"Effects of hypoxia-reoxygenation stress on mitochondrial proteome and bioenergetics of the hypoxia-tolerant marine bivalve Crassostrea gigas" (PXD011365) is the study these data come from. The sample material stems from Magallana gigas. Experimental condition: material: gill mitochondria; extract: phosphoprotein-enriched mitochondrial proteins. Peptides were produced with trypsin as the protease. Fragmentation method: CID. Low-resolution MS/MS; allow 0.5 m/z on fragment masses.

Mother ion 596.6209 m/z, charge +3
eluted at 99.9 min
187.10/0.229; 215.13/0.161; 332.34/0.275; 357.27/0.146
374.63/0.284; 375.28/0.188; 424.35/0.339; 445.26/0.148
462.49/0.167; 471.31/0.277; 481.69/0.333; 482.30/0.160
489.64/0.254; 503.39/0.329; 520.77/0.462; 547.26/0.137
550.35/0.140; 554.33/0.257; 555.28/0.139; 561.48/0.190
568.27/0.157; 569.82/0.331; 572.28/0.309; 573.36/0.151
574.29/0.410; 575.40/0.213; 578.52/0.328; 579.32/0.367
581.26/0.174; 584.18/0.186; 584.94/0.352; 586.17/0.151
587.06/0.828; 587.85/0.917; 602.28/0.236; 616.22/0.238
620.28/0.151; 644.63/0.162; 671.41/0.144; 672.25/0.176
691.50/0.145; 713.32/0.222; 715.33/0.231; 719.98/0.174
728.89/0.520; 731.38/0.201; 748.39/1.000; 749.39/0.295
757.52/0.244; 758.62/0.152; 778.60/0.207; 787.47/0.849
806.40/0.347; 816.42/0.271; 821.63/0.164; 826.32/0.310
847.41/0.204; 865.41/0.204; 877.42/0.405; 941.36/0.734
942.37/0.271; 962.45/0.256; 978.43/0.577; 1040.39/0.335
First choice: TLGDNDPLDVC[Carbamidomethyl]E[Methyl]IGQK (90%)
PTMs: carbamidomethylation on C11 and methylation on E12
Elemental formula: C74H122N20O29S
Calculated mass: 1786.8407 Da
Share of listed intensity explained: 50%
Bonds covered: 11 of 15
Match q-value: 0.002
Order not shown by the fragments: T1-L2, G3-N5, C11-E12
Marked peaks:
332.34  y3
445.26  y4
748.39  y6
374.63  y6++
847.41  y7
424.35  y7++
962.45  y8
481.69  y8++
587.06  y10++
644.63  y11++
787.47  y14++
215.13  b2
616.22  b6
713.32  b7
826.32  b8
941.36  b9
471.31  b9++
1040.39  b10
520.77  b10++
672.25  b12++
728.89  b13++
757.52  b14++
821.63  b15++
719.98  b13-H2O++
187.10  a2
749.39  y6 isotope
942.37  b9 isotope